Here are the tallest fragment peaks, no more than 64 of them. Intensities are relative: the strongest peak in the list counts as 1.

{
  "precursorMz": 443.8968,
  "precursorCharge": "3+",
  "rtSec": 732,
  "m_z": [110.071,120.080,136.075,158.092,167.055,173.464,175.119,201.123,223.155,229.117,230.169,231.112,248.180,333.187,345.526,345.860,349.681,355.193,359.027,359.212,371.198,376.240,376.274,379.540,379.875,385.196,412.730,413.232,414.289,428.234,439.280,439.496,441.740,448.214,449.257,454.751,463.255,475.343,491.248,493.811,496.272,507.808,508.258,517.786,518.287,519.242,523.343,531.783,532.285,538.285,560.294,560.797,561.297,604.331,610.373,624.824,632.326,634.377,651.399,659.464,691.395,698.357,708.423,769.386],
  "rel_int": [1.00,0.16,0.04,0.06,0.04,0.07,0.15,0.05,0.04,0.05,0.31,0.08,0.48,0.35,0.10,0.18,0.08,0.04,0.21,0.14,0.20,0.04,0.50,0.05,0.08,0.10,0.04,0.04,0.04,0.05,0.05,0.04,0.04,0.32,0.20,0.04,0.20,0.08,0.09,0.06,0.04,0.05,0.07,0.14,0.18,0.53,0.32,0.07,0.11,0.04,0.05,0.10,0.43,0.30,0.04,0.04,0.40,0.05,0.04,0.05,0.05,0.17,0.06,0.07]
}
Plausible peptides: {"(tmt)-EC(cam)IHIDTGR": 0.99}
Monoisotopic mass: 1328.6710 Da; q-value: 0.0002; Protein match: Calcium/calmodulin dependent protein kinase-like protein (CTHT_0016150, G0S266); Position in protein: 36-44
Ions assigned:
110.07: H immonium
158.09: y1-NH3
175.12: y1
201.12: internal ID-CO
229.12: internal ID
230.17: whole tag
333.19: y3
349.68: y6 2+
359.21: b1
385.20: b4 2+
441.74: b5 2+
448.21: y4
491.25: a2
519.24: b2
561.30: y5
604.33: a3
632.33: b3
698.36: y6
769.39: b4

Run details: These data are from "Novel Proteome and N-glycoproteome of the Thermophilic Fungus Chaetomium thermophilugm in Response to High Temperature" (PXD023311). Sample: Thermochaetoides thermophila. Sample details: strain: CGMCC 3.17990; material: mycelium; medium: CCM medium; time: 3 days growth; temperature: 30, 50 and 55 °C mixed in one TMT set; fraction: 9. The proteins had been digested by trypsin. Which instrument and fragmentation? Q Exactive Plus and HCD.